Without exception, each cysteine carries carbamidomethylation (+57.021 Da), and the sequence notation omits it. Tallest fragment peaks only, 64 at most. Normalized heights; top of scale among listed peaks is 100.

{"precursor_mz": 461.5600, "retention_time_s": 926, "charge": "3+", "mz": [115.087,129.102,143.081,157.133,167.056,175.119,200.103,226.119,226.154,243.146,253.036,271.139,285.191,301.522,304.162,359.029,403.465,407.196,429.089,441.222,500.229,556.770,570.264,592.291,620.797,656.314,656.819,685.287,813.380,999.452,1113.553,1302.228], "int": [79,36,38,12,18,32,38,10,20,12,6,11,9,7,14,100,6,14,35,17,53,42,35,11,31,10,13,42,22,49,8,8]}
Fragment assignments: 175.119 -> y1, 304.162 -> y2, 441.222 -> y3, 570.264 -> y4, 685.287 -> y5, 813.380 -> y6, 407.196 -> y6(2+), 999.452 -> y8, 500.229 -> y8(2+), 556.770 -> y9(2+), 592.291 -> y10(2+), 620.797 -> y11(2+), 656.314 -> y12(2+), 143.081 -> b2, 200.103 -> b3, 271.139 -> b4, 115.087 -> a2, 243.146 -> a4, 656.819 -> y12(2+) M+1
Hits:
* AAGAIGEKDEHER	high
Modifications: none
Calculated mass: 1381.6586 Da
Intensity explained: 67%
Backbone bonds with an ion: 11 of 12
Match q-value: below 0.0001
Observed mass: 1381.658 Da
Stretches of unproven order: G6-E7

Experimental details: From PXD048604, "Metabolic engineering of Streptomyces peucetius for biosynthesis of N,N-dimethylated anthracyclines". The sample was obtained from Streptomyces peucetius subsp. caesius. Peptides were generated by digestion with trypsin. Measured on Q Exactive HF (HCD).